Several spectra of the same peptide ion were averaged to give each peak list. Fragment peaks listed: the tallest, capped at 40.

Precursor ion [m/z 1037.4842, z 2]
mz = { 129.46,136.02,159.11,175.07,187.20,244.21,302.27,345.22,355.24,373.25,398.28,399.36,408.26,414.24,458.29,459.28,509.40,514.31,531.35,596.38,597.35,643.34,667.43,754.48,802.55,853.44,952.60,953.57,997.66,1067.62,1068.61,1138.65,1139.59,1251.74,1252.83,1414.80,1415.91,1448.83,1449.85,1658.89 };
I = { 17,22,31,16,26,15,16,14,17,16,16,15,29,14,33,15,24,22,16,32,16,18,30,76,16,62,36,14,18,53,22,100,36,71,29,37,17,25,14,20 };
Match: WTQDEYLADVVSASTSSSK
Confidence: secure
Other candidates: none found
Mods: none | Molecular formula: C89H136N22O35 | Explained intensity: 72% | Cleavages seen: 13 of 18 | Stretches of unproven order: W1-Q3, S16-K19
Peak labels: 408.26 is y4+, 509.40 is y5+, 596.38 is y6+, 667.43 is y7+, 754.48 is y8+, 853.44 is y9+, 952.60 is y10+, 1067.62 is y11+, 1138.65 is y12+, 1251.74 is y13+, 1414.80 is y14+, 1658.89 is y16+, 531.35 is b4+, 398.28 is b3-H2O+, 514.31 is b4-NH3+, 643.34 is b5-NH3+, 136.02 is Y immonium, 597.35 is y6+ iso1, 953.57 is y10+ iso1, 1068.61 is y11+ iso1, 1139.59 is y12+ iso1, 1252.83 is y13+ iso1, 1415.91 is y14+ iso1

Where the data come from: Sample origin: Zea mays. Fragmented by HCD. Fragment m/z values are accurate only to about 0.5.